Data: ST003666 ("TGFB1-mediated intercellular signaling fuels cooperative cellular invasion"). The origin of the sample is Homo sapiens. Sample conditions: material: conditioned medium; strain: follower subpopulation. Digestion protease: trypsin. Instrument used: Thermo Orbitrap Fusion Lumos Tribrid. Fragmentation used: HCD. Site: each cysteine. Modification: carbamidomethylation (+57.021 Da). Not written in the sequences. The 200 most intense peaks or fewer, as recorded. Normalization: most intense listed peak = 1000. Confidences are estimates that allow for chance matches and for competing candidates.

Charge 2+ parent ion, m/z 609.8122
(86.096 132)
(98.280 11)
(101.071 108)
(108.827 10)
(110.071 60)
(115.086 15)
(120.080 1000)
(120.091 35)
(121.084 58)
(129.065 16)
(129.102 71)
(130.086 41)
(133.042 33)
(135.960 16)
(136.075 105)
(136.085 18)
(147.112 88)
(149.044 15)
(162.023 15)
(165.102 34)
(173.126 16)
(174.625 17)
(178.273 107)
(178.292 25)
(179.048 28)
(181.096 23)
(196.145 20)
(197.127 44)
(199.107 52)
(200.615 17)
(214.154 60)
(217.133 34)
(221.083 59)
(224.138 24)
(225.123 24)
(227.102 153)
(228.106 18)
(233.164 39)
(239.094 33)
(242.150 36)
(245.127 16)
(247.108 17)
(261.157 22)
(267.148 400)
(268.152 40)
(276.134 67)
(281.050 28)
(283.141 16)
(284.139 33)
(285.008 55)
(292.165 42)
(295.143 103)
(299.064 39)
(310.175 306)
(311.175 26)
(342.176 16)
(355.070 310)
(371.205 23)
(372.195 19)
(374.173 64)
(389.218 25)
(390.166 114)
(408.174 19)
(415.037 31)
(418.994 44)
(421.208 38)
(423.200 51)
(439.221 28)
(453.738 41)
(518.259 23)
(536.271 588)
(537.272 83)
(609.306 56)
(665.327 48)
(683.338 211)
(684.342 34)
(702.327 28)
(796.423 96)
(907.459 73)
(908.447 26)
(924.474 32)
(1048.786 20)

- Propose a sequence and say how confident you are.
  FFQIFPEYK 0.99

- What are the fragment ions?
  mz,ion
86.096,imm(L/I)
101.071,imm(Q)
120.080,imm(F)
121.084,imm(F) M+1
129.102,y1-H2O
130.086,y1-NH3
136.075,imm(Y)
147.112,y1
199.107,int. PE-CO
214.154,int. QI-CO
217.133,int. FP-CO
227.102,int. PE
228.106,int. PE M+1
233.164,int. IF-CO
242.150,int. QI
245.127,int. FP
261.157,int. IF
267.148,a2
268.152,a2 M+1
276.134,int. FQ
292.165,y2-H2O
295.143,b2
310.175,y2
311.175,y2 M+1
342.176,y5 2+
374.173,int. FPE
389.218,int. FQI
390.166,int. PEY
421.208,y3-H2O
423.200,b3
439.221,y3
453.738,y7-H2O 2+
518.259,y4-H2O
536.271,y4
537.272,y4 M+1
665.327,y5-H2O
683.338,y5
684.342,y5 M+1
796.423,y6
907.459,y7-NH3
924.474,y7

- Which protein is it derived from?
  Probable serine carboxypeptidase CPVL (CPVL, Q9H3G5), residues 186 to 194.

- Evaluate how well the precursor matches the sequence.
  Since the calculated m/z is 609.8133, the error works out to -1.8 ppm.